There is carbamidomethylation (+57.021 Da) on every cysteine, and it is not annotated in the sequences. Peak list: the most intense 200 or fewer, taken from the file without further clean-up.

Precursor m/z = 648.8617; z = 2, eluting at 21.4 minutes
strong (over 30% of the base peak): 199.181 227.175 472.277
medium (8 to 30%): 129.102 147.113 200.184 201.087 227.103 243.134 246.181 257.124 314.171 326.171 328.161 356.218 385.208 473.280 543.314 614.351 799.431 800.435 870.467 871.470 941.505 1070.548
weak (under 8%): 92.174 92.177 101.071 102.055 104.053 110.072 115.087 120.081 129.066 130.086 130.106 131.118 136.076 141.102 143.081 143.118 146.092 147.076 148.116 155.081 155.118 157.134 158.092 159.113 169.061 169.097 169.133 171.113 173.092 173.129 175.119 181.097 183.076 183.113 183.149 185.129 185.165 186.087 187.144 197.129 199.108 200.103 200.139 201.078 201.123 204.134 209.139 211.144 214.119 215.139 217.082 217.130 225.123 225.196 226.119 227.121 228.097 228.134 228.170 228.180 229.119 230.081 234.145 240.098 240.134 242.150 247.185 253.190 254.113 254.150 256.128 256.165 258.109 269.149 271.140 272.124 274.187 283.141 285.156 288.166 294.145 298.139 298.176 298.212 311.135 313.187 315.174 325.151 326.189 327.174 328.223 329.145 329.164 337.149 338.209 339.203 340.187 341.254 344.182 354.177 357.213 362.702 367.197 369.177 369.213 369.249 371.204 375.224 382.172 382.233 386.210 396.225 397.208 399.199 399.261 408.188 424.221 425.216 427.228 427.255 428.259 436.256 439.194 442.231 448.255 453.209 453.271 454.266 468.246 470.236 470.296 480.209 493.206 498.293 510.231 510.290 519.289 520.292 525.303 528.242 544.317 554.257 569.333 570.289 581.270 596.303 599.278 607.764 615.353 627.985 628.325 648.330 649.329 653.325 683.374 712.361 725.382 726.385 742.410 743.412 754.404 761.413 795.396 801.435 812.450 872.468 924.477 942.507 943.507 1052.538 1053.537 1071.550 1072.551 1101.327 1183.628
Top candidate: LLEAAGQAAPEVK 0.99
Molecular formula: C57H97N15O19
Monoisotopic mass: 1295.7085 Da
Error: +0.3 ppm
Bond coverage: 12 of 12
Source protein: Chaperone protein HtpG (htpG, B6EHJ9)
Observed mass: 1295.709 Da
Residues the ladder does not order: none
Explained peaks: 147.113: y1; 246.181: y2; 375.224: y3; 472.277: y4; 543.314: y5; 614.351: y6; 742.410: y7; 799.431: y8; 870.467: y9; 941.505: y10; 1070.548: y11; 1183.628: y12; 227.175: b2; 356.218: b3; 427.255: b4; 498.293: b5; 683.374: b7; 754.404: b8; 129.102: y1-H2O; 130.086: y1-NH3; 228.170: y2-H2O; 357.213: y3-H2O; 454.266: y4-H2O; 525.303: y5-H2O; 725.382: y7-NH3; 362.702: y7-H2O++; 427.228: y9-NH3++; 924.477: y10-NH3; 1052.538: y11-H2O; 338.209: b3-H2O; 199.181: a2; 328.223: a3; 399.261: a4; 470.296: a5; 115.087: internal-AA-CO; 129.066: internal-AG; 141.102: internal-AP-CO; 143.081: internal-AA; 158.092: internal-GQ-CO; 169.097: internal-AP; 173.092: internal-EA-CO; 183.076: internal-EA-H2O; 186.087: internal-GQ; 199.108: internal-PE-CO; 200.103: internal-QA; 201.087: internal-EA; 201.123: internal-EV-CO; 215.139: internal-LE-CO; 225.123: internal-LE-H2O; 227.103: internal-PE; 229.119: internal-EV; 240.134: internal-AAP; 243.134: internal-LE; 254.113: internal-EAA-H2O; 257.124: internal-AGQ; 271.140: internal-QAA; 272.124: internal-EAA; 298.139: internal-APE; 314.171: internal-LEA; 326.171: internal-PEV; 328.161: internal-AAGQ; 329.145: internal-EAAG; 369.177: internal-AAPE; 385.208: internal-LEAA; 397.208: internal-APEV; 101.071: imm Q; 102.055: imm E; 130.106: y1-H2O isotope; 148.116: y1 isotope; 200.184: a2 isotope; 247.185: y2 isotope; 315.174: internal-LEA isotope; 327.174: internal-PEV isotope; 329.164: internal-AAGQ isotope; 386.210: internal-LEAA isotope; 428.259: b4 isotope; 473.280: y4 isotope; 544.317: y5 isotope; 615.353: y6 isotope; 726.385: y7-NH3 isotope; 743.412: y7 isotope; 800.435: y8 isotope; 801.435: y8 2nd isotope; 871.470: y9 isotope; 872.468: y9 2nd isotope; 942.507: y10 isotope; 943.507: y10 2nd isotope; 1053.537: y11-H2O isotope; 1071.550: y11 isotope; 1072.551: y11 2nd isotope

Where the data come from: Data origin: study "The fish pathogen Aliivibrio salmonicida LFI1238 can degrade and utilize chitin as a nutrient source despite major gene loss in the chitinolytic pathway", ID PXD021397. The sample material stems from Aliivibrio salmonicida LFI1238. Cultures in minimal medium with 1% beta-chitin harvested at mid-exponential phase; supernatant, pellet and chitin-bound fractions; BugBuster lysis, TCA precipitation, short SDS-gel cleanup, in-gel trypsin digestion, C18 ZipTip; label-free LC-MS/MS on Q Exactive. The sample was digested using trypsin. Mass spectrometer: Q Exactive. Fragmentation method: HCD.